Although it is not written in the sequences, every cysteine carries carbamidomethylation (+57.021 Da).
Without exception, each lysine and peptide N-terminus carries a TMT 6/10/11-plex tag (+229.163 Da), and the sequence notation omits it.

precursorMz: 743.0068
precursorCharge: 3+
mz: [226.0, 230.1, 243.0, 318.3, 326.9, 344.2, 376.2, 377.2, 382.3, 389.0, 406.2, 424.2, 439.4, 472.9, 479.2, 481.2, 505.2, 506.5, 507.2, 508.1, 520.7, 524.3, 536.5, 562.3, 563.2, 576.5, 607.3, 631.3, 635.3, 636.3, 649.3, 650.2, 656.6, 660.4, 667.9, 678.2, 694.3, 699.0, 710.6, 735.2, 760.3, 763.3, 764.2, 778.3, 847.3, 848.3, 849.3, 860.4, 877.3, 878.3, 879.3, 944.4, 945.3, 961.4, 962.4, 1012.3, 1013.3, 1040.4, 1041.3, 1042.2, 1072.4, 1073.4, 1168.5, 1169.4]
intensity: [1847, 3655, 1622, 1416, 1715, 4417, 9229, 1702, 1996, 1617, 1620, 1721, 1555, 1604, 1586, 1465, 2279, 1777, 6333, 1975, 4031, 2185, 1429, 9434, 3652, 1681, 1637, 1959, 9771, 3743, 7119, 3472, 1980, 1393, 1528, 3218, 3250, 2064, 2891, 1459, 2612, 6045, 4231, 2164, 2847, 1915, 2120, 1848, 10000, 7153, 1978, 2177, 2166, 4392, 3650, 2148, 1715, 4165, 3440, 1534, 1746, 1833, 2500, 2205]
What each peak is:
y1 +K 376.2
y2 +E 505.2
y3 +G 562.3
y4 +S 649.3
y5 +E 778.3
y6 +S[Phospho] 945.3
b1 +N 344.2
b2 +Y 507.2
b3 +Q 635.3
b4 +Q 763.3
b5 +N 877.3
b6 +Y 1040.4
b7 +Q 1168.5
y4-18 631.3
y5-18 760.3
y6-98 847.3
y6-98^2 424.2
y7-98^2 481.2
a2 479.2
a3 607.3
prec-98^3 710.6
y1 13C 377.2
b2 13C 508.1
y3 13C 563.2
b3 13C 636.3
y4 13C 650.2
y6-98 13C 848.3
b5 13C 878.3
b6 13C 1041.3
b7 13C 1169.4
Assignment: NYQQNYQNS[Phospho]ESGEK (prob. 95%)
PTMs: phosphorylation on S9 | Theoretical neutral mass: 2225.9996 Da | Intensity explained: 62% | Bond coverage: 13 of 13 | Protein: Y-box-binding protein 1 (YBX1, P67809) | Taxon: Homo sapiens

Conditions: Source species: Homo sapiens. Sample conditions: material: liver biopsy; clinical group: chronic hepatitis C virus infection; treatment: before and after direct-acting antiviral therapy mixed in TMT plex. Spectra were acquired on Orbitrap Fusion. Fragments were measured at unit resolution, so match them within 0.5 m/z.